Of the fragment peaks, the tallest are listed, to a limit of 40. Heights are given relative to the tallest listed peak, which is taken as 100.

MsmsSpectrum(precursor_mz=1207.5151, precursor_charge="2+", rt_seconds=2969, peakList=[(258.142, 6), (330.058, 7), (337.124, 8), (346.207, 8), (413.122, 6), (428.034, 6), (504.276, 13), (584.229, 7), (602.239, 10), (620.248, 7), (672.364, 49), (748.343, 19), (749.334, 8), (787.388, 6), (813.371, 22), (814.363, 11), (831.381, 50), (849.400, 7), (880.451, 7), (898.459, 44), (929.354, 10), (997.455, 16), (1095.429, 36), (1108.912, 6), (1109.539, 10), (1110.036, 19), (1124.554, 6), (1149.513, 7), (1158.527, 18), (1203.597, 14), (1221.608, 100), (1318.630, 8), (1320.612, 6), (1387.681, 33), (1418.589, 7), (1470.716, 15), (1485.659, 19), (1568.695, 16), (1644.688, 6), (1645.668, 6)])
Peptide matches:
- TSNSTEKT(+79.97)PS(+79.97)PPEPEPAGTAQK: good, 90%
Elemental formula: C94H154N26O44P2 | Calculated mass: 2413.0087 Da | Explained intensity: 72% | Backbone bonds with an ion: 9 of 21 | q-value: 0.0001 | Taxon: Rattus norvegicus | Precursor neutral mass: 2413.016 Da | Order not fixed by the main ion series: T1-E6, P9-S10, P12-E13, P14-E15, P16-A17, G18-T19, A20-K22
Fragment annotation: y3 346.21, y5 504.28, y7 672.36, y9 898.46, y11 1124.55, y12 1221.61, y14 1485.66, b6 620.25, b7 748.34, b8 929.35, y2-NH3 258.14, y9-H2O 880.45, y12-H2O 1203.60, y14-H3PO4 1387.68, y15-H3PO4 1568.70, b6-H2O 602.24, b8-H3PO4 831.38, b10-H3PO4 1095.43, b13-H3PO4 1418.59, prec-H3PO4^2 1158.53

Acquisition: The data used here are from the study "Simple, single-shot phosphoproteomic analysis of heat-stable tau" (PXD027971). Organisms in this study: Macaca mulatta and Rattus norvegicus. The enzyme used for digestion was trypsin. The experiment used Q Exactive as its mass spectrometer.